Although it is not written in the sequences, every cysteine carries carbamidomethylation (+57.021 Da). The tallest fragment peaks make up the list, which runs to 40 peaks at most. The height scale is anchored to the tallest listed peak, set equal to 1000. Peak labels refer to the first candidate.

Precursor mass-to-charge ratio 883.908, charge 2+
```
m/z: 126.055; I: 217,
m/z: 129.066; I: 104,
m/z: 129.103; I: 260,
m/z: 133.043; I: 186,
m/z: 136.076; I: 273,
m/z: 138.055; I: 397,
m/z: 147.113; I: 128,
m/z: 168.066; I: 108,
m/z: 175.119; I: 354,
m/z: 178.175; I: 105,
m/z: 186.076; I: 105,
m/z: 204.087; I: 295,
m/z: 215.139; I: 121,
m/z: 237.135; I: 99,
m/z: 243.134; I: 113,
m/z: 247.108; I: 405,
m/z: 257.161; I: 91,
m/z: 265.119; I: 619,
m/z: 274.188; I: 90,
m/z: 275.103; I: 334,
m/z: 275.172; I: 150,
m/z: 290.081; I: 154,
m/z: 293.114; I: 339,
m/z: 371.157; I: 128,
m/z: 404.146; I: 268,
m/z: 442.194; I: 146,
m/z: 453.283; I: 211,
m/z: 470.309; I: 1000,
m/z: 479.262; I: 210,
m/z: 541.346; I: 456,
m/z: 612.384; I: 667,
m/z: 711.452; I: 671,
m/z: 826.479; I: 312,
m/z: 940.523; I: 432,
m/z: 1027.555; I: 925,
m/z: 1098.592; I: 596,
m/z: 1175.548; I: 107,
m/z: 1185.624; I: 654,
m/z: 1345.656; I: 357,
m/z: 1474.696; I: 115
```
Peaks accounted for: 175.119 -> y1, 274.188 -> y2, 470.309 -> y4, 541.346 -> y5, 612.384 -> y6, 711.452 -> y7, 826.479 -> y8, 940.523 -> y9, 1027.555 -> y10, 1098.592 -> y11, 1185.624 -> y12, 1345.656 -> y13, 1474.696 -> y14, 293.114 -> b2, 257.161 -> y2-NH3, 453.283 -> y4-NH3, 275.103 -> b2-H2O, 404.146 -> b3-H2O, 265.119 -> a2, 290.081 -> EC internal, 133.043 -> C(cam) immonium, 136.076 -> Y immonium
Call: EYECSASNDVAAPVVR
Certainty: almost certain
Matched intensity: 74%
Cleavages seen: 13 of 15
Specificity: one end was not made by the enzyme

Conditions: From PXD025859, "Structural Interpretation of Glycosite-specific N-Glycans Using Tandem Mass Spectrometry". Conditions of this sample: organism: Mus musculus; material: brain; treatment: sialidase. Digest: trypsin. The instrument was Orbitrap Fusion Lumos, and the fragmentation method was HCD.